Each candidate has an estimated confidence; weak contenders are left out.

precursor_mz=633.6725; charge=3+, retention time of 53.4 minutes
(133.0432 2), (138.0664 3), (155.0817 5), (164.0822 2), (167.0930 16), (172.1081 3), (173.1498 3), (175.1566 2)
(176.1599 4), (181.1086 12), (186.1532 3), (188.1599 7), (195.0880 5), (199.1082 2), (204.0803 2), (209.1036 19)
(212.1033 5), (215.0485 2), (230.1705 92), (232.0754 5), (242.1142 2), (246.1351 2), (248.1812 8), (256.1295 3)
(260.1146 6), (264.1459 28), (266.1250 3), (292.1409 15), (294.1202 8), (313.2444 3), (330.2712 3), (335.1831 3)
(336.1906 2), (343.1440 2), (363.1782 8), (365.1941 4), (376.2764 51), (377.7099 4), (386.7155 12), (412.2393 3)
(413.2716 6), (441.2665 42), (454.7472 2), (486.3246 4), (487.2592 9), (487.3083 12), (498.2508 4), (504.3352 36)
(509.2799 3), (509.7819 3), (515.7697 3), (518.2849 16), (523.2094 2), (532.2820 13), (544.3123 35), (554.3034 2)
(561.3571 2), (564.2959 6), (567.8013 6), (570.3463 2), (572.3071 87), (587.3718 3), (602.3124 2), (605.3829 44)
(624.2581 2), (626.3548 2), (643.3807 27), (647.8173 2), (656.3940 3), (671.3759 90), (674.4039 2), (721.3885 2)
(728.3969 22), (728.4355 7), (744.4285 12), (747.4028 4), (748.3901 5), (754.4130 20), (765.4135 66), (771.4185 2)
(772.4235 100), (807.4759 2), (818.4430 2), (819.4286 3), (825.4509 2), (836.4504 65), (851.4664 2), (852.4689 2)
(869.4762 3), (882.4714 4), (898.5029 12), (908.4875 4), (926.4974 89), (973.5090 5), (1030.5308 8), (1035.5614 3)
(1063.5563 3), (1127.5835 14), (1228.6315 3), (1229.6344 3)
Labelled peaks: 376.2764 -> y(1) | 504.3352 -> y(2) | 605.3829 -> y(3) | 765.4135 -> y(4) | 836.4504 -> y(5) | 973.5090 -> y(6) | 487.2592 -> y(6) 2+ | 1030.5308 -> y(7) | 515.7697 -> y(7) 2+ | 1127.5835 -> y(8) | 564.2959 -> y(8) 2+ | 1228.6315 -> y(9) | 441.2665 -> b(2) | 572.3071 -> b(3) | 671.3759 -> b(4) | 772.4235 -> b(5) | 869.4762 -> b(6) | 926.4974 -> b(7) | 1063.5563 -> b(8) | 532.2820 -> b(8) 2+ | 567.8013 -> b(9) 2+ | 647.8173 -> b(10) 2+ | 486.3246 -> y(2)-H2O | 487.3083 -> y(2)-NH3 | 587.3718 -> y(3)-H2O | 747.4028 -> y(4)-H2O | 748.3901 -> y(4)-NH3 | 818.4430 -> y(5)-H2O | 819.4286 -> y(5)-NH3 | 754.4130 -> b(5)-H2O | 851.4664 -> b(6)-H2O | 908.4875 -> b(7)-H2O | 413.2716 -> a(2) | 544.3123 -> a(3) | 643.3807 -> a(4) | 744.4285 -> a(5) | 898.5029 -> a(7) | 1035.5614 -> a(8) | 155.0817 -> int. PG | 167.0930 -> int. GH-CO | 181.1086 -> int. HA-CO | 195.0880 -> int. GH | 199.1082 -> int. TP | 204.0803 -> int. AC(cam)-CO | 209.1036 -> int. HA | 232.0754 -> int. AC(cam) | 256.1295 -> int. TPG | 266.1250 -> int. GHA | 292.1409 -> int. PGH | 363.1782 -> int. PGHA | 523.2094 -> int. PGHAC(cam) | 624.2581 -> int. PGHAC(cam)T | 133.0432 -> imm. C(cam) | 230.1705 -> tag ion | 1229.6344 -> y(9) M+1
Proposed sequence: (tmt)-PNMVTPGHAC(cam)TQK(tmt)
Certainty: confident, 99%
PTMs: a TMT 6/10/11-plex tag on the N-terminus, carbamidomethylation on C10 and a TMT 6/10/11-plex tag on K13 | Elemental formula: C75[13C]8H137N21[15N]2O23S2 | Theoretical neutral mass: 1897.9908 Da | Bond coverage: 11 of 12 | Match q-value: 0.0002 | Order taken from the database: P1-N2

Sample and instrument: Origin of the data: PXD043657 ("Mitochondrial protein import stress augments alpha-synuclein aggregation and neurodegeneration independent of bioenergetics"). The biological source of the sample is Mus musculus. Sample conditions: material: spinal cord, Triton X-100 insoluble fraction; extract: 0.5% Triton X-100 insoluble fraction. The proteins had been digested by trypsin. What were the spectra measured on? Orbitrap Fusion Lumos.